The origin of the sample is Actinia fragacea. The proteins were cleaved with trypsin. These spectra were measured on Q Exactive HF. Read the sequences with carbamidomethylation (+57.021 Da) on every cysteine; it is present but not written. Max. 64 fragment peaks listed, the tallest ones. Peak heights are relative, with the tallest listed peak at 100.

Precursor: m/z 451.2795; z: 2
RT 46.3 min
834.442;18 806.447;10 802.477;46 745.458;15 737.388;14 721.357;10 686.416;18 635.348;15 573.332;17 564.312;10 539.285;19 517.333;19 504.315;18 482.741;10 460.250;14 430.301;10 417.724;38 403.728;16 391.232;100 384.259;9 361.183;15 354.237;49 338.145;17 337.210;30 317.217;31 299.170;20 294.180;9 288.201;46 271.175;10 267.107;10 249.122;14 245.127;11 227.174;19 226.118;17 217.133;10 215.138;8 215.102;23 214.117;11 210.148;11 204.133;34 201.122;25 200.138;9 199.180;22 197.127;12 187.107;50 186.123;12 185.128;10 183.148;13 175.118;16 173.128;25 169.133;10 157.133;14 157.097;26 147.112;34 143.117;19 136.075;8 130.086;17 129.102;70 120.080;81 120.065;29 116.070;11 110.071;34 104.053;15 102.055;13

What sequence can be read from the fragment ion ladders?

With m/z 451.2795 and charge 2+, the precursor has a neutral mass of 900.544 Da.

The y ions, taken from the C-terminus, build up from water plus a proton (19.018):
y1 147.112: +128.094 = K
y2 294.180: +147.068 = F
y3 391.232: +97.052 = P
y4 504.315: +113.083 = L/I
y ion 745.458: +241.143 = a mass that would fit L/I + Q
y ion 802.477: +57.019 = G
Beyond the last y ion, up to the whole peptide (MH+): 99.07 = V

b ions in order from the N-terminus, measured from a proton (1.007):
b ion 157.097: +156.090 = a mass that would fit R, or G + V
b ion 214.117: +57.020 = G

Given the precursor mass, the b ion at 214.117 and the y ion at 504.315 break bonds that are 184.13 apart: a mass that would fit A + L/I

Partial sequence: VGG<184.13>LPFK. I and L are not distinguished.

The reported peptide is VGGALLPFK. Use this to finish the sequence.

Gap 184.13 -> AL (184.121)
Peptide mass: 900.543 Da (calculated).

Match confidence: firm, 99%
Fragment annotation:
y1 147.112
y2 294.180
y3 391.232
y4 504.315
y7 745.458
y8 802.477
b2 157.097
b3 214.117
y1-NH3 130.086
a2 129.102
a3 186.123
int(GGAL) 299.170
imm. F 120.080